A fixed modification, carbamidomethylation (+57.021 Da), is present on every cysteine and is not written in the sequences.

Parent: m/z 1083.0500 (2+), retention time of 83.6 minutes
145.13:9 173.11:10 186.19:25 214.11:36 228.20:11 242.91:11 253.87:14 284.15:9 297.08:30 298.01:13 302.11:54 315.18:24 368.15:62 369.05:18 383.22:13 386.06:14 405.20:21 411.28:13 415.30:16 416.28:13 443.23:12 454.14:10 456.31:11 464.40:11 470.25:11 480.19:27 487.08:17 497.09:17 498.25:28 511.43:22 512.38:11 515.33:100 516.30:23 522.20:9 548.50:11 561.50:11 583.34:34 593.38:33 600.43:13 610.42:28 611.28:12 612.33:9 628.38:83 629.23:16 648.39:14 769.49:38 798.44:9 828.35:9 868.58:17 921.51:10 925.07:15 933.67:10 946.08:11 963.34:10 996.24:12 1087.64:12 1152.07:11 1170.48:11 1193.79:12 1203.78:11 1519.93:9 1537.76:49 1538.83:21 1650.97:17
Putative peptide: NVTAEIPLGTFTCISGVSGGGK - 99%
Mods: only the fixed ones | Elemental formula: C93H153N25O32S | Explained intensity: 51% | Backbone bonds with an ion: 7 of 21 | Residues whose order the peaks leave open: N1-V2, A4-E5, P7-T12, C13-I14, S15-V17, S18-K22
Ions assigned: y5 at 405.20 | y8 at 648.39 | y10 at 921.51 | y16 at 1537.76 | y16(2+) at 769.49 | y17 at 1650.97 | b2 at 214.11 | b3 at 315.18 | b5 at 515.33 | b6 at 628.38 | b3-18 at 297.08 | b4-18 at 368.15 | b5-17 at 498.25 | b6-18 at 610.42 | a6 at 600.43 | a2 or y2-18 at 186.19 | b4-18 isotope at 369.05 | b5 isotope at 516.30 | b6 isotope at 629.23 | y16 isotope at 1538.83

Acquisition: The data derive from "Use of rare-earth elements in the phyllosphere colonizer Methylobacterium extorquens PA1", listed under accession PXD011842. Species: Methylorubrum extorquens PA1. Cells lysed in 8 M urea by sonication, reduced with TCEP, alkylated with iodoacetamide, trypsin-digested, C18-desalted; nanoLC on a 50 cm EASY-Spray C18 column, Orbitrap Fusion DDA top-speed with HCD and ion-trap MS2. Sample conditions: strain: PA1; material: bacterial cells. Proteolytic enzyme: trypsin. MS instrument: Orbitrap Fusion | fragmentation: HCD. Fragment m/z values are accurate only to about 0.5.